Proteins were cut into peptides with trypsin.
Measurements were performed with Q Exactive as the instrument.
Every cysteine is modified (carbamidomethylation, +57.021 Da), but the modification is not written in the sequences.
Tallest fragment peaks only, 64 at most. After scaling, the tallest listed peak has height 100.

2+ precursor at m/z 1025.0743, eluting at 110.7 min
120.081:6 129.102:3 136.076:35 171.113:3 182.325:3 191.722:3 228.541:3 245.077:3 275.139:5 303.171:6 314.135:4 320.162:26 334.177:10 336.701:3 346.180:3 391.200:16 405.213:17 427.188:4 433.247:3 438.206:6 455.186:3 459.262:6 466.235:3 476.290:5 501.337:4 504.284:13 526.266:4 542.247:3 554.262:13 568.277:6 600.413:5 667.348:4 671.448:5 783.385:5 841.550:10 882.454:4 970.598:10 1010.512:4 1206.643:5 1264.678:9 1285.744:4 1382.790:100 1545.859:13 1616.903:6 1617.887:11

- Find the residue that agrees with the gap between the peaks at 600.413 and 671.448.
  With a residue mass of 71.037, alanine (A) matches the gap of 71.035.

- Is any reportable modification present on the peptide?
  No modifications to list.

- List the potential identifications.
  #1 VGYIAYPSEVEGLAVQLLK (90%)

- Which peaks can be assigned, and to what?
    129.10 a2
  136.08 imm Y
  171.11 internal GL
  314.14 internal PSE
  320.16 b3
  334.18 internal GYI
  405.21 internal GYIA
  433.25 b4
  476.29 a5
  501.34 y4
  504.28 b5
  542.25 internal PSEVE
  600.41 y5
  667.35 b6
  671.45 y6
  841.55 y8
  970.60 y9
  1285.74 y12
  1382.79 y13
  1545.86 y14
  1616.90 y15

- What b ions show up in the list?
  b3, b4, b5 and b6.

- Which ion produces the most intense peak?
  Assignment for m/z 1382.790: y13, i.e. the last 13 residues (PSEVEGLAVQLLK), charge 1+.